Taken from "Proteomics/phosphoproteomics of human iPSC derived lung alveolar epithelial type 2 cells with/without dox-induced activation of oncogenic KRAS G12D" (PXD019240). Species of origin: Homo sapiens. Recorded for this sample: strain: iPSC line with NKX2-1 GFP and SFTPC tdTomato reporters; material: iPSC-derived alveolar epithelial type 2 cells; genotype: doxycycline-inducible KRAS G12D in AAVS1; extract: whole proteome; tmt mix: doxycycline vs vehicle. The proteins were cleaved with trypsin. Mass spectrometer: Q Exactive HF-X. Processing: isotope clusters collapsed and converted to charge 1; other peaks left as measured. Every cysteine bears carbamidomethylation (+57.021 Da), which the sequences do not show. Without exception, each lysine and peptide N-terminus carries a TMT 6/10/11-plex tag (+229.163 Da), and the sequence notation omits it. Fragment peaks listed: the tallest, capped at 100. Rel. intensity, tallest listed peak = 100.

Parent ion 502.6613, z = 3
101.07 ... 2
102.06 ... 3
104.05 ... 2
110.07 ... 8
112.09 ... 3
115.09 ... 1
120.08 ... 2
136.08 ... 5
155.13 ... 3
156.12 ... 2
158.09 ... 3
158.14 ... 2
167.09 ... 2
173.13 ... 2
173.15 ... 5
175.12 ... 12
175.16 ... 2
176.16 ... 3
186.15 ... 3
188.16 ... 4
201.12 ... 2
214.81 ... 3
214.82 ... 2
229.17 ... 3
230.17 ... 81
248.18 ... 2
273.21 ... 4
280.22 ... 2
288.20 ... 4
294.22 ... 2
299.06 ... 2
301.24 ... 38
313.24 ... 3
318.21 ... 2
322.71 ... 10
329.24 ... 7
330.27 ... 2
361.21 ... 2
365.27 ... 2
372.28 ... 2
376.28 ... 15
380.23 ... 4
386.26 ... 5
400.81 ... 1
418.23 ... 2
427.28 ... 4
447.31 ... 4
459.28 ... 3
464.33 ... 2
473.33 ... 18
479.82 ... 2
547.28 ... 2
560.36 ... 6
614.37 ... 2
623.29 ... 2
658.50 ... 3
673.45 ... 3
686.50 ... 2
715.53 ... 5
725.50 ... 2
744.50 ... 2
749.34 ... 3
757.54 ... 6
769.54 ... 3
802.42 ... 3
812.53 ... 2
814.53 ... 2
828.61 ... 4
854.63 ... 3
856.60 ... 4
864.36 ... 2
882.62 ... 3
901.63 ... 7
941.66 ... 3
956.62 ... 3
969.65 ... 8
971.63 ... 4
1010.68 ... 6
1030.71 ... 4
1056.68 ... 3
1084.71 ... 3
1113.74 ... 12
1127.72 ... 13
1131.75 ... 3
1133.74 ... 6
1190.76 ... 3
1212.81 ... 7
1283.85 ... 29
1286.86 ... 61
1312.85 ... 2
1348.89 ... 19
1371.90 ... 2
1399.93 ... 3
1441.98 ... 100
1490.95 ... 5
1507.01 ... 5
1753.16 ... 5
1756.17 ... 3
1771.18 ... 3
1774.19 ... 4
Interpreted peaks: intact tag (230.17), a1 (301.24), y2 (473.33), y1 (376.28), y6-64 (1113.74), b5-64 (969.65), b1 (329.24), y3 (560.36), y5 (1030.71), b3-64 (769.54), y4 (673.45), b4-64 (882.62), imm(M) (104.05)
Best candidate: VM[Oxidation]KLSPK (very likely)
Mods: oxidation on M2
Formula: C60[13C]12H127N12[15N]3O16S
Monoisotopic mass: 1504.9620 Da
Bond coverage: 6 of 6
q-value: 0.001
Order taken from the database: none